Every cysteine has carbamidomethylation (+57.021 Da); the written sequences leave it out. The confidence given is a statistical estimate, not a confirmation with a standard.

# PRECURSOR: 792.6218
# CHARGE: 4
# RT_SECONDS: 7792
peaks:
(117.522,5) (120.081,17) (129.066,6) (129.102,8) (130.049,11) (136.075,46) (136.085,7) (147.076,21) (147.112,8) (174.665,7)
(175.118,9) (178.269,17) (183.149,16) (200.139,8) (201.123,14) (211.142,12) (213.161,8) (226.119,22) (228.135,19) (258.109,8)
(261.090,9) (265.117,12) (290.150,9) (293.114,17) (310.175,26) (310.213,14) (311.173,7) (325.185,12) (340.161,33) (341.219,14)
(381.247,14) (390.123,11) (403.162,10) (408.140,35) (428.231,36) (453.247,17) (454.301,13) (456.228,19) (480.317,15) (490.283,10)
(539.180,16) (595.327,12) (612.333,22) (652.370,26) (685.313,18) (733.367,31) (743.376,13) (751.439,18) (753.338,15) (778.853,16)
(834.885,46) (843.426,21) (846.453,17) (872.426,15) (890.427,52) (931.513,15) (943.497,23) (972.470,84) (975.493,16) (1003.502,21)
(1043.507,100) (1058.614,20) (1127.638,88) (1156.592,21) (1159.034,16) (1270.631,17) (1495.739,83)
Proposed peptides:
* QTVTSLMEIMYEDMPQNLAEQYEIYK (90%)
Modifications: none
Formula: C139H215N31O47S3
Share of listed intensity explained: 46%
Cleavages seen: 10 of 25
Fragment annotation:
ion	m/z
y_1-18	129.102
imm Y	136.075
y_2-17(2+)	147.076
y_1	147.112
y_2	310.175
b_3-18	311.173
int(PQN)	340.161
int(YED)	408.140
int(PQNL)	453.247
int(MYED)	539.180
b_6-18	612.333
b_7-18	743.376
y_6	843.426
b_8-18	872.426
b_8	890.427
y_7	972.470
b_9	1003.502
y_8	1043.507
y_9	1156.592
y_10	1270.631
y_12	1495.739

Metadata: Sampled organism(s): Staphylococcus aureus. Proteolysis was carried out with trypsin. The data come from Orbitrap Fusion Lumos.